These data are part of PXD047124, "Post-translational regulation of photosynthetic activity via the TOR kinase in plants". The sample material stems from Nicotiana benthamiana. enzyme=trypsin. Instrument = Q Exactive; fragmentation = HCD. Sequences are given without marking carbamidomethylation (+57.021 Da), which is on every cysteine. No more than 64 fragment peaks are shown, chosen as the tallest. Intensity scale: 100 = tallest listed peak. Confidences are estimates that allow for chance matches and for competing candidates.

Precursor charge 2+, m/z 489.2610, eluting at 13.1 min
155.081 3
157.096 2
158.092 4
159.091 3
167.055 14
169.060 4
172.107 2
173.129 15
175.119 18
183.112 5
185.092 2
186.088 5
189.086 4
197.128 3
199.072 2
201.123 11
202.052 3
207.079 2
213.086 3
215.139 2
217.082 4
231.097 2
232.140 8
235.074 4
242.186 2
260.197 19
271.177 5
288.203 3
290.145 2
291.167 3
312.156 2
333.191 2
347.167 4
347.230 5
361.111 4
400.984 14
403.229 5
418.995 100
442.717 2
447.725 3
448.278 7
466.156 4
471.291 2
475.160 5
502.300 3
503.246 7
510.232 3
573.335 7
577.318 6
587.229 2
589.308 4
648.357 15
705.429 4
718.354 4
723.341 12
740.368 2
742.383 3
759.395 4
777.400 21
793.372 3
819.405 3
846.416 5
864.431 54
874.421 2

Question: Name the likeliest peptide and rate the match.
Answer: ISEAETSIK [99%]

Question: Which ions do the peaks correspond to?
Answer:
| m/z | ion |
|---|---|
| 173.13 | a2 |
| 183.11 | b2-H2O |
| 201.12 | b2 |
| 242.19 | y2-H2O |
| 260.20 | y2 |
| 312.16 | b3-H2O |
| 347.23 | y3 |
| 448.28 | y4 |
| 577.32 | y5 |
| 648.36 | y6 |
| 759.40 | y7-H2O |
| 777.40 | y7 |
| 846.42 | y8-H2O |
| 864.43 | y8 |

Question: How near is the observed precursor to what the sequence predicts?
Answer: The calculated m/z is 489.2611, so the error is -0.2 ppm.